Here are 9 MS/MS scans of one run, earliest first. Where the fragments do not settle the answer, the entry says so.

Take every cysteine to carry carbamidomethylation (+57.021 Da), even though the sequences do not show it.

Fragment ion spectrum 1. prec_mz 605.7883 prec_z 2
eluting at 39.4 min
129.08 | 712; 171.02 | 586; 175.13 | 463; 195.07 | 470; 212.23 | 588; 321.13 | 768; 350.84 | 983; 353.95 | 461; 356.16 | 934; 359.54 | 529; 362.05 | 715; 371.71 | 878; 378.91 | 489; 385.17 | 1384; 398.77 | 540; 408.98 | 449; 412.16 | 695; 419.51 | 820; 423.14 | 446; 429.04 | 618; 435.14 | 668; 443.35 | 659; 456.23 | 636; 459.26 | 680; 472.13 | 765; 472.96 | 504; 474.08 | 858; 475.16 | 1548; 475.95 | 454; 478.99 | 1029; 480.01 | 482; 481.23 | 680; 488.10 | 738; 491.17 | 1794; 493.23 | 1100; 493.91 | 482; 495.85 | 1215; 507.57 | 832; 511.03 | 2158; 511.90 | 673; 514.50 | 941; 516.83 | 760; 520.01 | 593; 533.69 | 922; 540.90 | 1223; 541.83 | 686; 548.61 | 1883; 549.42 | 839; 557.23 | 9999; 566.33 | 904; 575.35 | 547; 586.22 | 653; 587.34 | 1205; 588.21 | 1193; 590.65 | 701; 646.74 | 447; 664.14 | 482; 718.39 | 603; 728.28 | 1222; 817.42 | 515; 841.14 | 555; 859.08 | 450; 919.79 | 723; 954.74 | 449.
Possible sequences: {"RKDGS(ph)SDIPR": "90%", "RKDGSS(ph)DIPR": "10%"}
Modifications: phosphorylation on S5
Elemental formula: C45H80N17O20P
Matched peaks for the first candidate:
ion	m/z
a1	129.08
y1	175.13
b6++	356.16
y3	385.17
y9-H3PO4++	478.99
precursor-H3PO4++	557.23
y5	587.34
b7-H3PO4	728.28

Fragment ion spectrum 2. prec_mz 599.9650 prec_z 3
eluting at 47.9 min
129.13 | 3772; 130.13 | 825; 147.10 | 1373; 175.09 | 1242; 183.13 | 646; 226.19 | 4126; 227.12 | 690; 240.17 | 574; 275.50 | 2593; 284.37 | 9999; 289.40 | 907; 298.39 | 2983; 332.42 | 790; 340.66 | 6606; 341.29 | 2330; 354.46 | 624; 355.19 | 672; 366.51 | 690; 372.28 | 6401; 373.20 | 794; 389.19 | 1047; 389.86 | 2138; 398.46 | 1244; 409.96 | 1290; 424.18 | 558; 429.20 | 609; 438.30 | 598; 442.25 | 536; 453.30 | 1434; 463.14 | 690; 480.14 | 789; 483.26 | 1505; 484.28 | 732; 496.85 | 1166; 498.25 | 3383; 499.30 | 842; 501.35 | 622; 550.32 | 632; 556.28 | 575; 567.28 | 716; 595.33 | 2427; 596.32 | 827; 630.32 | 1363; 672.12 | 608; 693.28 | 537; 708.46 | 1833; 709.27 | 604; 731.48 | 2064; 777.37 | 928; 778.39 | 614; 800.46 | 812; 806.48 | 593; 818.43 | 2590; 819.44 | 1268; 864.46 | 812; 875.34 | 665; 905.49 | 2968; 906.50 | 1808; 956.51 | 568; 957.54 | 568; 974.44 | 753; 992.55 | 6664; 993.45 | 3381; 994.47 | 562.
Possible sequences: {"KQTAS(ph)PLSSSTEEPKK": "98%"}
Modifications: phosphorylation on S5
Elemental formula: C72H125N20O31P
Matched peaks:
ion	m/z
y1-H2O or b2++	129.13
y1	147.10
b2-NH3	240.17
b6-H3PO4++	298.39
b3-NH3	341.29
y3	372.28
y3 isotope	373.20
b8-H3PO4++	398.46
y7++	409.96
b4	429.20
b8-H2O++	438.30
y8++	453.30
y4-H2O	483.26
y9++	496.85
b5-H3PO4	498.25
b5-H3PO4 isotope	499.30
y4	501.35
b6-H3PO4	595.33
y5	630.32
b6	693.28
b7-H3PO4	708.46
b7-H3PO4 isotope	709.27
y6	731.48
b15-H3PO4++	777.37
y7-H2O	800.46
b7	806.48
y7	818.43
y7 isotope	819.44
y8	905.49
y8 isotope	906.50
y9	992.55
y9 isotope	993.45

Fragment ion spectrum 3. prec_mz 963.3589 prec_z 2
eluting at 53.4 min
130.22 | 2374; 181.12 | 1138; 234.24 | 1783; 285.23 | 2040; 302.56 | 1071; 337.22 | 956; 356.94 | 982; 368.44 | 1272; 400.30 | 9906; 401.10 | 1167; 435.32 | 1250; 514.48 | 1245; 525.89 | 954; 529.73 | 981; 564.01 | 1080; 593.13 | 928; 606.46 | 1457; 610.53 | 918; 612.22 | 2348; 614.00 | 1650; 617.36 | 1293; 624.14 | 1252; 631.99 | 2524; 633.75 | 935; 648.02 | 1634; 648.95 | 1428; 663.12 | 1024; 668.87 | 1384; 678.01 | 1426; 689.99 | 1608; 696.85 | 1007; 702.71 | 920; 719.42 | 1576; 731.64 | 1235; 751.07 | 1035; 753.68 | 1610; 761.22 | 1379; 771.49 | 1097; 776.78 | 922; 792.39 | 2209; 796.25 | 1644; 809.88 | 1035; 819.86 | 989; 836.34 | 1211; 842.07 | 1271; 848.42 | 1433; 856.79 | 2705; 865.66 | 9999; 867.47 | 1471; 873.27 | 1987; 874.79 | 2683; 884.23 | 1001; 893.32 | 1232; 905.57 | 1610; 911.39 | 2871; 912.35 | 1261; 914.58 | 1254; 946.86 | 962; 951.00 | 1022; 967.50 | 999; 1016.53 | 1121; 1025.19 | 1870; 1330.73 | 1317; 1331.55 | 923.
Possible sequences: {"RKDPDS(ph)DDWS(ph)ESNSK": "95%"}
Modifications: phosphorylation on S6 and phosphorylation on S10
Elemental formula: C71H110N22O37P2
Matched peaks:
ion	m/z
y1-NH3	130.22
y2	234.24
b2	285.23
b3	400.30
y4	435.32
b5	612.22
b6-H2O	761.22
b7-H3PO4	796.25
b8-H3PO4	911.39
b8-H3PO4 isotope	912.35
precursor-H3PO4++	914.58

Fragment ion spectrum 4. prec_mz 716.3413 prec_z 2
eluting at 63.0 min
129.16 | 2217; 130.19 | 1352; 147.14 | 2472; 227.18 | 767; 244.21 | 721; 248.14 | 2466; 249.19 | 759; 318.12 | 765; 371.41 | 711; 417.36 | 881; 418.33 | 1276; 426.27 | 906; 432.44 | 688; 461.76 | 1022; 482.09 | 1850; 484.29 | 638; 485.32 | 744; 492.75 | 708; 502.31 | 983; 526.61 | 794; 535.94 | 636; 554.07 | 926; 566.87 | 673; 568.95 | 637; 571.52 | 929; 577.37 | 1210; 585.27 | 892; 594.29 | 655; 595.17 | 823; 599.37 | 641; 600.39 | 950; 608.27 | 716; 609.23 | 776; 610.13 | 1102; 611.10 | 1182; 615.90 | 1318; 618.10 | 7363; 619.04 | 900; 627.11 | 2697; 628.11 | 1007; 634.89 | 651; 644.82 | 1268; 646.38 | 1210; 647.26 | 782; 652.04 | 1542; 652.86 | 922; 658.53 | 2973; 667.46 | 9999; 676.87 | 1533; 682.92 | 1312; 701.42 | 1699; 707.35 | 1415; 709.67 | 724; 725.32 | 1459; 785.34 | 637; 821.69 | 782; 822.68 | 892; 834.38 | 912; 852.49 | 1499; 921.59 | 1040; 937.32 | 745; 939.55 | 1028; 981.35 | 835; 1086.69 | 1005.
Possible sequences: {"SRIS(ph)SNPQSFTK": "85%", "SRISS(ph)NPQSFTK": "10%"}
Modifications: phosphorylation on S4
Elemental formula: C57H95N18O23P
Matched peaks for the first candidate:
ion	m/z
y1-H2O	129.16
y1	147.14
b2-NH3	227.18
b2	244.21
y2	248.14
b4-H3PO4	426.27
y4	482.09
b5	611.10
precursor-H3PO4++	667.46
b6	725.32
b8-H3PO4	852.49

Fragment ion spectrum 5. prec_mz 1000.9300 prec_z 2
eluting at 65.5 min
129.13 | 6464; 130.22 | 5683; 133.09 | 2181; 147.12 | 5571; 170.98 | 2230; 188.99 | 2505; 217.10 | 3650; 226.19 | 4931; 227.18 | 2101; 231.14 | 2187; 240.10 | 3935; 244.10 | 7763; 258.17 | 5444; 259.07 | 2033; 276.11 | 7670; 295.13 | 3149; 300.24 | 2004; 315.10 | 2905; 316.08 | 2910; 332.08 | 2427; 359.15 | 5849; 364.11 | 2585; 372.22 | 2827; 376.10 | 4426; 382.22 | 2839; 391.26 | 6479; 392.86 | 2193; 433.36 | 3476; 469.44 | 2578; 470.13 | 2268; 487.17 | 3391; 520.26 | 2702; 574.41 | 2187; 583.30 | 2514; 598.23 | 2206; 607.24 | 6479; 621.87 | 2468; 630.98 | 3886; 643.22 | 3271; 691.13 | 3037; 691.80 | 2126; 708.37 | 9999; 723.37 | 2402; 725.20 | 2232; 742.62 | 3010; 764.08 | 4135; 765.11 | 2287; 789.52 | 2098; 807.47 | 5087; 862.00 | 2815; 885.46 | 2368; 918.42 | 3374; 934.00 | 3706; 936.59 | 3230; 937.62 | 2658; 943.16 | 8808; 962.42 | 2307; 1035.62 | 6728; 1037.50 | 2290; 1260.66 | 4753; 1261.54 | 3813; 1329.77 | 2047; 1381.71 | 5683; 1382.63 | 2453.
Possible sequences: {"DQDQSS(ph)PKVEVTSEDEK": "95%"}
Modifications: phosphorylation on S6
Elemental formula: C77H126N21O39P
Matched peaks:
ion	m/z
y1-H2O	129.13
y1	147.12
b2-H2O	226.19
b2	244.10
y2	276.11
b3	359.15
y3	391.26
b4-NH3	470.13
b4	487.17
y4	520.26
b11-H3PO4++ or b10++	598.23
y5	607.24
y11-H2O++	621.87
y11++	630.98
b6-H3PO4	643.22
y6	708.37
b6-H2O	723.37
y7	807.47
y8	936.59
y9	1035.62
a9	1037.50
y11	1260.66
y11 isotope	1261.54
y12-H3PO4	1329.77

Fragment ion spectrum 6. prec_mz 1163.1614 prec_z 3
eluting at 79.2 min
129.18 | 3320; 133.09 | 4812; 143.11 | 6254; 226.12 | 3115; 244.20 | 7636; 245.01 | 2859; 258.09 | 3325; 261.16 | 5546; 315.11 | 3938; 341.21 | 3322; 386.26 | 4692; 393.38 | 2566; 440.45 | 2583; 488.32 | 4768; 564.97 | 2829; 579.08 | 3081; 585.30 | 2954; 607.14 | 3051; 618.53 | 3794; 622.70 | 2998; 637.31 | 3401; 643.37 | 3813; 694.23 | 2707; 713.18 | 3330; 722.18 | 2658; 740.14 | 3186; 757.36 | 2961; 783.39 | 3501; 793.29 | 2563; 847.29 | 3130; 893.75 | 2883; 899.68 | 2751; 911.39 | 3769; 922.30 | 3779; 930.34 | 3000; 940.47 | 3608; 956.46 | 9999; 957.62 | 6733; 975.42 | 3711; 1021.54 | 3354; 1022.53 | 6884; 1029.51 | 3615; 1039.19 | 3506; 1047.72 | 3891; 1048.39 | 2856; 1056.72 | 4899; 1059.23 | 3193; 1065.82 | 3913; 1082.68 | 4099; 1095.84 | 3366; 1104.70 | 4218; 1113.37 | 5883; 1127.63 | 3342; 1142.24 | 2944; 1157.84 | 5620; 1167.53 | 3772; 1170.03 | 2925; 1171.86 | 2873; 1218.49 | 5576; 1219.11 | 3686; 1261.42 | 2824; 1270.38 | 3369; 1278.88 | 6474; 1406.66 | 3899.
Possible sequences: {"AADQADESS(ph)PLLS(ph)PSNSNHPSEHPQQDLNNK": "50%", "AADQADES(ph)SPLLS(ph)PSNSNHPSEHPQQDLNNK": "20%", "AADQADES(ph)S(ph)PLLSPSNSNHPSEHPQQDLNNK": "10%", "other": "20%"}
Matched peaks for the first candidate:
ion	m/z
y1-H2O	129.18
b2	143.11
b3	258.09
y2	261.16
b4	386.26
y4	488.32
y5-H2O	585.30
y8	956.46
y8 isotope	957.62
y21-H3PO4++	1170.03
y21++	1218.49
y12	1406.66

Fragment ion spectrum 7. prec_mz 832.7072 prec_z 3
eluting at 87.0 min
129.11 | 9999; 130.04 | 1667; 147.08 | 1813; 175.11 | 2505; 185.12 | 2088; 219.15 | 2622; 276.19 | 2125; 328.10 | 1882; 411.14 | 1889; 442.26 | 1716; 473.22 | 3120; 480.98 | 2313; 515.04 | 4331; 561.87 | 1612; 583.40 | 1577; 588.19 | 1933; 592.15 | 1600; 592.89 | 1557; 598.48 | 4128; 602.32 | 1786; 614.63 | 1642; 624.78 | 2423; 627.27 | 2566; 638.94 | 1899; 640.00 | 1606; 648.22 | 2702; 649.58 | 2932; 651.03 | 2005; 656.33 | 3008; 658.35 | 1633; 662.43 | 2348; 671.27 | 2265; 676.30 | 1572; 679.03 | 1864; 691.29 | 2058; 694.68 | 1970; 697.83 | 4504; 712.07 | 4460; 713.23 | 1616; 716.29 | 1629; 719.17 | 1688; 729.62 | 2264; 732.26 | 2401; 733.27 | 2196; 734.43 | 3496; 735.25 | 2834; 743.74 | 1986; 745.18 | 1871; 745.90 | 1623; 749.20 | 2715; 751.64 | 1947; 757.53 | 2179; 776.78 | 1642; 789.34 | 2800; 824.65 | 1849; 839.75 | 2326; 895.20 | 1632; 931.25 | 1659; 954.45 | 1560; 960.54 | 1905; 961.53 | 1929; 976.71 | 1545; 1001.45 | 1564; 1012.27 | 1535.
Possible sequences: {"VFKNDESPST(ph)PSS(ph)PKFDQGLR": "50%", "VFKNDES(ph)PSTPSS(ph)PKFDQGLR": "20%", "VFKNDESPST(ph)PS(ph)SPKFDQGLR": "10%", "VFKNDESPS(ph)TPSS(ph)PKFDQGLR": "10%"}
Matched peaks for the first candidate:
ion	m/z
y1	175.11
a2	219.15
y3-NH3	328.10
y4	473.22
y5	588.19
y11++	656.33
y12-H3PO4++	697.83
b6-NH3	716.29
y8	960.54
b17++ or y18-H3PO4++	1012.27

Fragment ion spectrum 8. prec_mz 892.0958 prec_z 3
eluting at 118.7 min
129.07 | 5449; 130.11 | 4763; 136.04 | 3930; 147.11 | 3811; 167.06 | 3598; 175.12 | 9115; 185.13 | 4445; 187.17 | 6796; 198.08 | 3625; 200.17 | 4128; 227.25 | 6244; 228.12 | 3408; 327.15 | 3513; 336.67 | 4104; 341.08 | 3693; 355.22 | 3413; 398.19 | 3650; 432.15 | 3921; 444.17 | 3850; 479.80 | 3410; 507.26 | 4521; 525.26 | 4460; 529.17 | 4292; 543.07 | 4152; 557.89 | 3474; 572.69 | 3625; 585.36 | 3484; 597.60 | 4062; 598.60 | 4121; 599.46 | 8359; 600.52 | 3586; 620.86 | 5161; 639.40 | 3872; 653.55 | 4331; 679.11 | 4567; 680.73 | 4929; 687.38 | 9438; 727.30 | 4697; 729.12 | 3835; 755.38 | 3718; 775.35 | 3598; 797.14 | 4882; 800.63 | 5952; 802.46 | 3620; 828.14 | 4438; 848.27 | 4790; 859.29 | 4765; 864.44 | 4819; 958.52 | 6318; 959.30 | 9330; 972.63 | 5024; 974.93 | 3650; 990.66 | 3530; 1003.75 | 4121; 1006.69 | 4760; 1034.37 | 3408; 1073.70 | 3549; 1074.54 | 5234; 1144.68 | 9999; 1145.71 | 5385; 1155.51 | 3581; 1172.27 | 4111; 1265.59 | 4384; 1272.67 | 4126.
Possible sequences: {"KSS(ph)ISSQGAPS(ph)VLQADGTISPNLTR": "15%", "KS(ph)SISSQGAPS(ph)VLQADGTISPNLTR": "15%", "KSSIS(ph)SQGAPS(ph)VLQADGTISPNLTR": "10%", "KSS(ph)IS(ph)SQGAPSVLQADGTISPNLTR": "10%", "other": "50%"}
Matched peaks for the first candidate:
ion	m/z
y1	175.12
a3	355.22
b4-H3PO4	398.19
y6	687.38
y9	958.52
y10	1073.70
y11	1144.68
y11 isotope	1145.71
y12	1272.67

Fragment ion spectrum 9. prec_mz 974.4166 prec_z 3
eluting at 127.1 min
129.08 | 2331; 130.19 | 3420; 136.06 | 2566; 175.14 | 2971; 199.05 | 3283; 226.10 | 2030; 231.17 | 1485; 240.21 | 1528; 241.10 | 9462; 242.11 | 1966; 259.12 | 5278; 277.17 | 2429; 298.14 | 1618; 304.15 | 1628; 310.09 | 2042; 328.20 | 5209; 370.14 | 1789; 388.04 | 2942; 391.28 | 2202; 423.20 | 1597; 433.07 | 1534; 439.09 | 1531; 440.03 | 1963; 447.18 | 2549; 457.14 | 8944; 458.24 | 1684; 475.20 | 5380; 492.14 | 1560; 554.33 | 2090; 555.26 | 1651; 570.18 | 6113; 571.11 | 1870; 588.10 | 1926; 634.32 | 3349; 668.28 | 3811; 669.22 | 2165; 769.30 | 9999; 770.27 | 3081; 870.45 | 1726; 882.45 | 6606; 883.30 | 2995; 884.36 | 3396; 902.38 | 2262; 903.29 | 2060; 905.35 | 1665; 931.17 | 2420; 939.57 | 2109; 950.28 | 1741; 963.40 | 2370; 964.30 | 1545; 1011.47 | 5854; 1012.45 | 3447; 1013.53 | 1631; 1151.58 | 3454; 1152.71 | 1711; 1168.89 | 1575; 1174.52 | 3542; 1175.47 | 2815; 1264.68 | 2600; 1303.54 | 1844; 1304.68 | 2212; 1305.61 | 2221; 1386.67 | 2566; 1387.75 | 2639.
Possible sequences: {"(ac)-SEESLFESS(ph)PQKM(ox)EYEITNYSER": "80%", "(ac)-SEESLFES(ph)SPQKM(ox)EYEITNYSER": "20%"}
Matched peaks for the first candidate:
ion	m/z
b1 or b2++	130.19
immonium Y	136.06
y1	175.14
a2	231.17
b2-H2O	241.10
b2	259.12
y2	304.15
b3-H2O	370.14
b3	388.04
y3	391.28
a4	447.18
b4-H2O	457.14
b4-H2O isotope	458.24
b4	475.20
y4	554.33
y5	668.28
y5 isotope	669.22
y6	769.30
y6 isotope	770.27
y7	882.45
y7 isotope	883.30
y14++	902.38
y8	1011.47
y8 isotope	1012.45
y9	1174.52
y9 isotope	1175.47
y10	1303.54
y22-H2O++	1387.75

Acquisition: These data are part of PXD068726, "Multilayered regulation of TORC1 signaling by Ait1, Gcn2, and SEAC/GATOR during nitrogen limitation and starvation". Sampled organism(s): Saccharomyces cerevisiae. Proteolysis: trypsin. The peptides were measured on Orbitrap Fusion Lumos. Low-resolution MS/MS; allow 0.5 m/z on fragment masses.